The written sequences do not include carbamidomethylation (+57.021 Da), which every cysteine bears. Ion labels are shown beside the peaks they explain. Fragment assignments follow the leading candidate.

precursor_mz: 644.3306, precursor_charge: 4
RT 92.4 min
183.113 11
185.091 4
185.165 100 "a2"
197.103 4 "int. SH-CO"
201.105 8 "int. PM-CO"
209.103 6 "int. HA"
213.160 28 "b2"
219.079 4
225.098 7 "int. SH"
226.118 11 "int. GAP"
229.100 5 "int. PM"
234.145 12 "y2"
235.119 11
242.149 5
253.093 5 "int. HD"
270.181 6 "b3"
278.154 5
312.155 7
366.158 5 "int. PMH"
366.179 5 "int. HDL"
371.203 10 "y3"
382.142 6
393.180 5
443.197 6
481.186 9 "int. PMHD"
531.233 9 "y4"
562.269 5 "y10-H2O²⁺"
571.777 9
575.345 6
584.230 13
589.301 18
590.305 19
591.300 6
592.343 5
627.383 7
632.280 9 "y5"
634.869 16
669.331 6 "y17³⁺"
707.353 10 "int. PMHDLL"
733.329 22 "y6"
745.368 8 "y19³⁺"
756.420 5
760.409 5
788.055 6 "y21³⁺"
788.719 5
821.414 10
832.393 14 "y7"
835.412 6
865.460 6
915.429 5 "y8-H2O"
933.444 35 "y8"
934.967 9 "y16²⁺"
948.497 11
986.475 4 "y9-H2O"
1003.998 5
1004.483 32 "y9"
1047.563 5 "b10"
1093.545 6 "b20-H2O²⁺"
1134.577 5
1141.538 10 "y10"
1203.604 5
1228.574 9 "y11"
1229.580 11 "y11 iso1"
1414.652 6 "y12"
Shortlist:
- IVGAPMHDLLLWSHATVTTCHSK, probability 0.99
Modified residues: only the fixed ones; Theoretical neutral mass: 2573.2883 Da; Share of listed intensity explained: 66%; Backbone bonds with an ion: 17 of 22; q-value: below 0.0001; Order not shown by the fragments: I1-V2, P5-M6, D8-L10, S22-K23

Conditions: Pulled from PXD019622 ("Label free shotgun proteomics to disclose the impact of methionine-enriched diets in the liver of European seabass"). The sample was sourced from Dicentrarchus labrax. Sample conditions: material: liver; time: 85 days of feeding. Protein cleavage by trypsin. MS/MS acquired on Q Exactive.